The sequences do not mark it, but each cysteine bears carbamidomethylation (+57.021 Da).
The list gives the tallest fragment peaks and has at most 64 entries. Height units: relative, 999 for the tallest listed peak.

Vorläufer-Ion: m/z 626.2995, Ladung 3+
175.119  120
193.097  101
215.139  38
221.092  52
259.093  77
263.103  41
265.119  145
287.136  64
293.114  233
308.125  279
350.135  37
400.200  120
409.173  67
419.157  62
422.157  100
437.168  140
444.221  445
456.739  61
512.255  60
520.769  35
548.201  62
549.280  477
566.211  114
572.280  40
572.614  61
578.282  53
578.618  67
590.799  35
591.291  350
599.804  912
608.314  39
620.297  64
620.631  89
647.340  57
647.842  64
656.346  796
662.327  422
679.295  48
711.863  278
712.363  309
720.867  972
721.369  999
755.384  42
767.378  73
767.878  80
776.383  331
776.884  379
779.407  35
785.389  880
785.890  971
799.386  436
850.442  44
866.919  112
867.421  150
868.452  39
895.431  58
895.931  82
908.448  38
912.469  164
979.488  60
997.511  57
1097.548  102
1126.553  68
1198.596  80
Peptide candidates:
- SGYEELTGQLHAFPGDR	0.99
PTMs: none | Molecular formula: C82H121N23O28 | Monoisotopic mass: 1875.8751 Da | Error: +0.8 ppm | Matched intensity: 94% | Cleavages seen: 14 of 16 | Protein: 6,7-dimethyl-8-ribityllumazine synthase (ribH, A0A0D8FVQ7) | Location: 14-30 | Residues whose order the peaks leave open: P14-D16
Peak assignments:
  175.119 y1
  193.097 int(GY-CO)
  215.139 int(LT)
  221.092 int(GY)
  259.093 int(EE)
  265.119 int(YE-CO)
  287.136 int(TGQ)
  293.114 int(YE)
  308.125 b3
  350.135 int(GYE)
  400.200 y7++
  409.173 a4
  419.157 b4-H2O
  422.157 int(YEE)
  437.168 b4
  444.221 y4
  456.739 y8++
  512.255 y9-NH3++
  520.769 y9++
  548.201 b5-H2O
  549.280 y10++
  566.211 b5
  578.282 y15+++
  578.618 y15+++ isotope
  590.799 y11-H2O++
  591.291 y5
  599.804 y11++
  620.297 precursor-H2O+++
  620.631 precursor-NH3+++
  647.340 y12-H2O++
  647.842 y12-H2O++ isotope
  656.346 y12++
  662.327 y6
  679.295 b6
  711.863 y13-H2O++
  712.363 y13-H2O++ isotope
  720.867 y13++
  721.369 y13++ isotope
  776.383 y14-H2O++
  776.884 y14-H2O++ isotope
  785.389 y14++
  785.890 y14++ isotope
  799.386 y7
  866.919 y15++
  867.421 y15++ isotope
  895.431 y16++
  895.931 y16++ isotope
  912.469 y8
  1097.548 y10
  1198.596 y11

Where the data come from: Sample organism: Ferrimicrobium acidiphilum DSM 19497. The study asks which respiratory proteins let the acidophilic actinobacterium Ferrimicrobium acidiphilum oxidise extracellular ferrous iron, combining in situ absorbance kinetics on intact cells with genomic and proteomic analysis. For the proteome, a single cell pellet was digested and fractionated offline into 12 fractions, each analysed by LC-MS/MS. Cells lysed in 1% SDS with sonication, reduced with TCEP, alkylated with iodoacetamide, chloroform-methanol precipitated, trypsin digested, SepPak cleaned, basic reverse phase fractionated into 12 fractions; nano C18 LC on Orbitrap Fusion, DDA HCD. Recorded for this sample: run type: fraction series; strain: DSM 19497; material: cells; fraction: basic reverse phase fraction 09. The proteins were cleaved with trypsin. Instrument: Orbitrap Fusion, HCD.